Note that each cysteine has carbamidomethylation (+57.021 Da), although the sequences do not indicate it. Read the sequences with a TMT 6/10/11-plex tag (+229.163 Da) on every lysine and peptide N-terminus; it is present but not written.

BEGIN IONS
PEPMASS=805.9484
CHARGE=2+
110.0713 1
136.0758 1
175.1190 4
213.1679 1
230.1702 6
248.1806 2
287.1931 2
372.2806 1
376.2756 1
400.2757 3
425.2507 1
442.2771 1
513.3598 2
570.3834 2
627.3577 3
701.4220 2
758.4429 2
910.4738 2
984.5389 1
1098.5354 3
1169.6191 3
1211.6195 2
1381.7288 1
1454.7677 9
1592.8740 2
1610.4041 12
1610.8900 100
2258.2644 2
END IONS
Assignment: GLLGMGPEGQPLGR
Est. probability: 99%
Formula: C67[13C]4H120N19[15N]O20S
Mass error: +0.6 ppm
Observed mass: 1609.882 Da
Residues whose order the peaks leave open: P7-E8, G9-Q10, P11-G13
Assignments:
175.1190: y1
230.1702: cleaved tag
287.1931: b1
372.2806: a2
400.2757: b2
425.2507: y4-NH3
442.2771: y4
513.3598: b3
570.3834: b4
627.3577: y6
701.4220: b5
758.4429: b6
910.4738: y9
984.5389: b8
1098.5354: y11
1169.6191: b10
1211.6195: y12
1610.8900: parent

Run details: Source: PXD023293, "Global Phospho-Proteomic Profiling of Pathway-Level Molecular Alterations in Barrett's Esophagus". Sample from Homo sapiens. The digesting enzyme was trypsin. Acquired on Q Exactive HF-X. Multiply charged fragments may be listed at their singly charged m/z, since the data were charge-deconvoluted.